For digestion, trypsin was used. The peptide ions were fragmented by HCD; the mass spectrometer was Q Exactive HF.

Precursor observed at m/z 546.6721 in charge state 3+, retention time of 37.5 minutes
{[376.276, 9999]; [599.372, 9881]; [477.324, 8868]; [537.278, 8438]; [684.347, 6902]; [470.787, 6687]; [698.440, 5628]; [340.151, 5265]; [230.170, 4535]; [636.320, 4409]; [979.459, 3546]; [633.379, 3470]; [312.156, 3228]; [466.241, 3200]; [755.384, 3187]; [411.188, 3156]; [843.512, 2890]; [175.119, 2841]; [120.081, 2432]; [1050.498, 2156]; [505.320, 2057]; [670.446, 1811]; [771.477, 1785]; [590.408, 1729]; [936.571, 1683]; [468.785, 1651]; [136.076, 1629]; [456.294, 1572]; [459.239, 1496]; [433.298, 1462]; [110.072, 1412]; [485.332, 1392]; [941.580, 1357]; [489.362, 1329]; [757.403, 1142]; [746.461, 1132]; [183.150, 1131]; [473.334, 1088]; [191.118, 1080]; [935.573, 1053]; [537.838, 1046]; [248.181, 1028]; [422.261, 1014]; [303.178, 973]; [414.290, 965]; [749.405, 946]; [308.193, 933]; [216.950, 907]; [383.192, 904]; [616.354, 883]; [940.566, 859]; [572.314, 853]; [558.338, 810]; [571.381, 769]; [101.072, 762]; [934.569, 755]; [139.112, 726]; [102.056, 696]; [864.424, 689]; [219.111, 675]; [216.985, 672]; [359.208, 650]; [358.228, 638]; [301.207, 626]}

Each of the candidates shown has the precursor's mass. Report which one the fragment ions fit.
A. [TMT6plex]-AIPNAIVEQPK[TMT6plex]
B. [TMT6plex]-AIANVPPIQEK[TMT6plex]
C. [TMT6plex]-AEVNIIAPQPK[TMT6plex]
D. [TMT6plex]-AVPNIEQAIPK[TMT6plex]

[TMT6plex]-AIANVPPIQEK[TMT6plex], candidate B. b and y ion matches: 4 for A, 13 for B, 5 for C and 3 for D.

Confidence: very high, 99%
Explained peaks:
- 101.072: imm. Q
- 102.056: imm. E
- 230.170: intact tag
- 301.207: b1
- 376.276: y1
- 414.290: b2
- 422.261: y5^2+
- 470.787: y6^2+
- 485.332: b3
- 505.320: y2
- 571.381: a4
- 599.372: b4
- 616.354: y3-NH3
- 633.379: y3
- 670.446: a5
- 698.440: b5
- 746.461: y4
- 843.512: y5
- 940.566: y6